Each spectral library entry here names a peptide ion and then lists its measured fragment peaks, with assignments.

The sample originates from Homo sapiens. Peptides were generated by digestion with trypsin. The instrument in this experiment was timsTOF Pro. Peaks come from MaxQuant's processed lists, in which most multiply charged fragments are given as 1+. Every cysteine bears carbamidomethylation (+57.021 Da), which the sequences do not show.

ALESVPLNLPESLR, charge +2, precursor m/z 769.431
1743.844, 2
1698.826, 3
1539.734, 17
1536.840, 20
1353.748, 5 [y12]
1270.722, 20
1222.643, 3
1137.672, 8 [y10]
1103.482, 3
1093.604, 3
1059.516, 5
1038.598, 100 [y9]
1038.588, 15
1038.507, 2
1022.016, 7
1020.562, 3
952.515, 3
945.555, 8
923.480, 2
892.513, 2
878.487, 2
876.426, 2
828.457, 11 [y7]
800.402, 4
795.401, 3
760.411, 6
751.370, 3
749.440, 4
733.405, 3
731.407, 2
721.413, 2
714.412, 8 [y6]
695.385, 2
680.311, 3
674.348, 2
635.861, 3
601.331, 25 [y5]
595.271, 3
589.302, 2
566.276, 2
565.250, 2
500.265, 7 [b5]
482.260, 19 [b5-H2O]
473.282, 4
472.272, 3
454.271, 4
450.252, 2
439.225, 4
438.269, 6 [int PLNL]
437.258, 2
414.269, 6
401.201, 11 [b4]
400.221, 3
383.192, 22 [b4-H2O]
371.180, 3
368.220, 3
354.221, 3
325.182, 3
314.171, 11 [b3]
308.119, 3
298.158, 3
296.161, 2 [b3-H2O]
270.141, 3
269.105, 7
Conf.: 99%

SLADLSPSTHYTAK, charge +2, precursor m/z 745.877
1493.755, 100
1493.650, 2
1490.773, 12
1475.750, 9
1458.714, 7
1323.643, 33
1305.645, 3
1290.629, 7 [y12]
1273.630, 3
1247.275, 2
1219.603, 5 [y11]
1186.589, 24
1129.572, 6
1117.609, 2
1105.572, 4 [y10 13C]
1104.560, 3 [y10]
1086.421, 2
1000.528, 10
992.488, 17
991.482, 9 [y9]
981.484, 3
974.468, 3 [y9-NH3]
969.525, 3
904.455, 49 [y8]
853.456, 13
845.375, 4
811.412, 14
796.430, 7
758.352, 2
753.385, 2 [b8-H2O]
748.433, 3
748.318, 2
718.869, 2
715.379, 2
701.348, 3
699.342, 2
698.334, 2
683.348, 35
641.303, 8
619.317, 6 [y5]
613.312, 2
587.308, 5 [b6]
587.269, 3
569.299, 6 [b6-H2O]
558.273, 2
553.305, 2
500.270, 3 [b5]
496.748, 3
494.236, 9
483.259, 2
472.276, 5 [a5]
466.243, 2
456.207, 3
453.239, 3
429.198, 2
410.200, 2
403.184, 2
387.186, 11 [b4]
369.176, 4 [b4-H2O]
365.192, 5
319.196, 5 [y3]
316.150, 2 [int DLS]
308.168, 8
300.153, 4 [int LAD]
Conf.: 99%

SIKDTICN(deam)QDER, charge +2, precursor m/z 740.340
1479.677, 100 [precursor]
1461.670, 2
1460.617, 3
1279.556, 12 [y10]
1152.491, 2
1151.464, 3 [y9]
1109.744, 1
1106.614, 3
1089.427, 1
1050.475, 1
1038.452, 2
1036.450, 3 [y8]
1026.549, 1
957.477, 1
934.472, 2
933.440, 1 [b8]
925.629, 1
888.391, 1
887.399, 1
825.313, 2
822.308, 8 [y6]
796.374, 2
793.967, 2
788.423, 1
758.375, 3
742.359, 10
728.366, 2
713.816, 1
695.814, 1
694.306, 2
682.834, 2
666.306, 1
662.275, 5 [y5]
658.387, 1 [b6]
649.397, 1
645.666, 1
635.264, 2
631.761, 2 [y10-NH3^2]
605.287, 1
601.273, 1
599.260, 1
583.291, 1
572.349, 1
563.780, 1
554.831, 1
554.741, 1
547.247, 6 [y4]
545.290, 2 [b5]
528.286, 1
484.739, 1
482.472, 1
479.240, 2
471.226, 1
444.244, 2 [b4]
441.251, 1
426.159, 1
419.187, 1 [y3]
382.124, 1
371.228, 1
342.137, 1
304.155, 1
226.117, 1
Conf.: 99%